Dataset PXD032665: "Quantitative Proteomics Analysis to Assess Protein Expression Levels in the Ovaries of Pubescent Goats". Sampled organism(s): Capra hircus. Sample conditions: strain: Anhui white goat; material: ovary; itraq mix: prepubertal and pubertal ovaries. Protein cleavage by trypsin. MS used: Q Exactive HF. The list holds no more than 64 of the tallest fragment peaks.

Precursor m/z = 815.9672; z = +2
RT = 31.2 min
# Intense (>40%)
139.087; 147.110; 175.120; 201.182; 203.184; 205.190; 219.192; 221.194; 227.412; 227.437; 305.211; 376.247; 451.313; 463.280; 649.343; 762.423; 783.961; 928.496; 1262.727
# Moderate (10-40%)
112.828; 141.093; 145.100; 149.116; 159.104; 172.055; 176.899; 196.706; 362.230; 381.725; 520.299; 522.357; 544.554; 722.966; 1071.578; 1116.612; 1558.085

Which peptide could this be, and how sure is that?
(itraq8)-ASGELM(ox)TVAK(itraq8) (99%)

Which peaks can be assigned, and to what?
[(451.31, "y1"), (522.36, "y2"), (376.25, "b1"), (463.28, "b2"), (520.30, "b3"), (649.34, "b4"), (762.42, "b5"), (1116.61, "b9-CH4SO"), (783.96, "prec-CH4SO²⁺"), (305.21, "tag ion")]

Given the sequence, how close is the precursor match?
The computed m/z is 815.9683; the error is therefore -1.4 ppm.

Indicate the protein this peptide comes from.
Glutamate--cysteine ligase (A0A8C2Y3B5), residues 568 to 577; number of other genes with the same peptide: 3.

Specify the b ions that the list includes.
b1, b2, b3, b4 and b5.

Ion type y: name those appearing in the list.
y1 and y2.